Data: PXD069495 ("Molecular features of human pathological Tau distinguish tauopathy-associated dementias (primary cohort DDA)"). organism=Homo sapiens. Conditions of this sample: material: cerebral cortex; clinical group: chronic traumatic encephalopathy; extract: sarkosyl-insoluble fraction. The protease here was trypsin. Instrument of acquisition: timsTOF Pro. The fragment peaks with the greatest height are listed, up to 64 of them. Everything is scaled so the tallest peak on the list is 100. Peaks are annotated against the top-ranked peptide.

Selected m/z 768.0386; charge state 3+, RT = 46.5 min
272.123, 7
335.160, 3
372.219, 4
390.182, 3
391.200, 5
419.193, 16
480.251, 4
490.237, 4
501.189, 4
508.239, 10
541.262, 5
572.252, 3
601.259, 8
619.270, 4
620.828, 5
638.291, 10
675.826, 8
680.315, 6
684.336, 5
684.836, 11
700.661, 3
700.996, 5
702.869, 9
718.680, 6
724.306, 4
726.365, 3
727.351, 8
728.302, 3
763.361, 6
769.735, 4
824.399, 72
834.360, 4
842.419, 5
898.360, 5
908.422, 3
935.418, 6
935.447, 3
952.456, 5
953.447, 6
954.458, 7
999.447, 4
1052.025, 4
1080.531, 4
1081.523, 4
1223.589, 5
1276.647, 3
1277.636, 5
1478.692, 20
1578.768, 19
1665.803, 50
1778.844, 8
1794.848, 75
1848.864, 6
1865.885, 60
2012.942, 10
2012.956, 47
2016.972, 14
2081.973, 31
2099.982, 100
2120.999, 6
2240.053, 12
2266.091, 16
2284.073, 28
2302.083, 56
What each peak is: 272.12 -> b3-H2O, 390.18 -> SC[Propionamide]K internal, 419.19 -> b4-H2O, 508.24 -> b5, 619.27 -> b6-H2O, 675.83 -> b12++, 702.87 -> y13++, 724.31 -> b7, 727.35 -> y7, 824.40 -> y8, 898.36 -> b8, 935.42 -> y9-NH3, 952.46 -> y9, 1276.65 -> y12, 1478.69 -> b13, 1578.77 -> y14, 1665.80 -> y15, 1794.85 -> y16, 1848.86 -> y17-NH3, 1865.89 -> y17, 2012.96 -> y18, 2081.97 -> y19-H2O, 2099.98 -> y19, 2302.08 -> parent
Best candidate: TTSFAESC[Propionamide]KPVQQPSAFGSMK
Chance of being right: 0.99
Modified residues: propionamide on C8 | Calculated mass: 2301.0770 Da | Matched intensity: 71% | Backbone bonds with an ion: 11 of 20 | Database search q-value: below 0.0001 | Species: Homo sapiens | Order taken from the database: P10-Q12, S15-K21